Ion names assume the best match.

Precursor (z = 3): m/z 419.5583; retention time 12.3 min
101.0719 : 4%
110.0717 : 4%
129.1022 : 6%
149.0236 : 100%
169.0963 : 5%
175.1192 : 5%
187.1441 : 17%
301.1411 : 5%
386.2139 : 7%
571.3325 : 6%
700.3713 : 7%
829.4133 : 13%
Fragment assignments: 175.1192 -> y1 +R, 386.2139 -> y4 +GGP, 571.3325 -> y6 +GK, 700.3713 -> y7 +E, 829.4133 -> y8 +E
Top hit: VNTLEEGKGGPR
Posterior probability: 0.90
Lower-ranked matches: none
Elemental formula: C52H89N17O19; Monoisotopic mass: 1255.6521 Da; Explained intensity: 21%; Backbone bonds with an ion: 5 of 11; Precursor neutral mass: 1255.653 Da; Residues the ladder does not order: V1-L4, G7-K8, G9-P11

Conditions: Species: Homo sapiens. The sample: strain: HepG2; material: cells; genotype: FLAG-tagged Fam20C overexpression; extract: anti-FLAG immunoprecipitation, in-gel digest. The digest was prepared with trypsin. Spectra from Q Exactive, fragmentation method HCD.